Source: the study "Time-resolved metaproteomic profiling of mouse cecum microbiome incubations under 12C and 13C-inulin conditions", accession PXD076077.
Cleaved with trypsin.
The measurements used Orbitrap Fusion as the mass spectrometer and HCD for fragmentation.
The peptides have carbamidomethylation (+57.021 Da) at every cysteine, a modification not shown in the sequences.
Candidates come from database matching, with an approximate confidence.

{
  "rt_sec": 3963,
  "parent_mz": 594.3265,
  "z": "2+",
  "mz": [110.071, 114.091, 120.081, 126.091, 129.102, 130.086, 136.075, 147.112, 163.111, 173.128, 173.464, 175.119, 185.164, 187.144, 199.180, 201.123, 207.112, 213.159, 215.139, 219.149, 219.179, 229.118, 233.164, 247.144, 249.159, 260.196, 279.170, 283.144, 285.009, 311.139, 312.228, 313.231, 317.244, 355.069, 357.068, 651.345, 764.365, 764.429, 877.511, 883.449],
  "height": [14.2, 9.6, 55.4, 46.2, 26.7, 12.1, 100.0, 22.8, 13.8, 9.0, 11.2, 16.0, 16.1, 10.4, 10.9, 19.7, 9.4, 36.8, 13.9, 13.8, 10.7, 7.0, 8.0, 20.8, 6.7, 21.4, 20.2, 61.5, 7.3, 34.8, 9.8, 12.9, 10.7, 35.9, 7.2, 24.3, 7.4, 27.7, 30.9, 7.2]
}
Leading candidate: YFIIYEALR, confident
Modifications: none
Elemental formula: C59H86N12O14
Precursor error: -0.2 ppm
Matched intensity: 42%
Bond coverage: 4 of 8
Assigned peaks:
  175.119 y(1)
  651.345 y(5)
  764.429 y(6)
  877.511 y(7)
  311.139 b(2)
  283.144 a(2)
  120.081 F immonium
  136.075 Y immonium